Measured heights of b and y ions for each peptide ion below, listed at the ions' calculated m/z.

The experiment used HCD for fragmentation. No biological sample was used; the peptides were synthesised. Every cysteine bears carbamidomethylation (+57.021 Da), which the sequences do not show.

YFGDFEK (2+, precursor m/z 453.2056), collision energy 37
147.113 (8125) "y1"; 276.155 (6997) "y2"; 311.139 (662) "b2"; 368.160 (197) "b3"; 423.224 (8623) "y3"; 483.187 (135) "b4"
538.251 (2096) "y4"; 595.272 (10000) "y5"; 742.341 (5049) "y6"

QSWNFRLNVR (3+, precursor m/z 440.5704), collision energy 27
175.119 (655) "y1"; 216.098 (185) "b2"; 274.187 (213) "y2"; 329.211 (1176) "y5^2+"; 388.230 (532) "y3"; 402.746 (5059) "y6^2+"
459.767 (10000) "y7^2+"; 501.314 (897) "y4"; 552.807 (6401) "y8^2+"; 573.296 (180) "b9^2+"; 596.323 (3867) "y9^2+"

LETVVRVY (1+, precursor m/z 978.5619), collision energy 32
243.134 (2059) "b2"; 281.150 (747) "y2"; 344.182 (5405) "b3"; 437.251 (2006) "y3"; 443.250 (2810) "b4"; 536.319 (1196) "y4"
542.318 (1127) "b5"; 698.420 (9282) "b6"; 736.435 (10000) "y6"; 797.488 (3279) "b7"

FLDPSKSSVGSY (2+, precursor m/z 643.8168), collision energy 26
182.081 (3618) "y1"; 261.160 (5210) "b2"; 269.113 (2007) "y2"; 326.135 (1064) "y3"; 376.187 (6123) "b3"; 425.203 (243) "y4"
456.227 (2354) "y9^2+"; 473.239 (111) "b4"; 481.253 (61) "b9^2+"; 509.764 (90) "b10^2+"; 512.235 (116) "y5"; 513.741 (1344) "y10^2+"
553.280 (386) "b11^2+"; 560.271 (117) "b5"; 570.283 (100) "y11^2+"; 599.267 (276) "y6"; 688.366 (142) "b6"; 727.362 (390) "y7"
775.398 (146) "b7"; 814.394 (816) "y8"; 862.430 (442) "b8"; 911.447 (10000) "y9"; 961.499 (1442) "b9"; 1018.520 (1044) "b10"
1026.474 (7920) "y10"; 1105.552 (875) "b11"; 1139.558 (511) "y11"

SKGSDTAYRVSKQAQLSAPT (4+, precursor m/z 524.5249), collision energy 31
120.066 (3855) "y1"; 216.134 (3787) "b2"; 217.118 (10000) "y2"; 475.215 (791) "b5"; 483.736 (900) "b9^2+"; 493.923 (490) "b14^3+"
507.279 (530) "y14^3+"; 533.270 (456) "b10^2+"; 536.609 (666) "b15^3+"; 565.314 (1158) "y11^2+"; 574.304 (776) "b16^3+"; 576.786 (899) "b11^2+"
579.304 (420) "y16^3+"; 603.315 (1089) "b17^3+"; 626.994 (4150) "b18^3+"; 627.322 (3562) "y18^3+"; 640.833 (1165) "b12^2+"; 659.345 (624) "b19^3+"
740.381 (1033) "b14^2+"; 804.410 (1203) "b15^2+"; 1065.532 (461) "b10"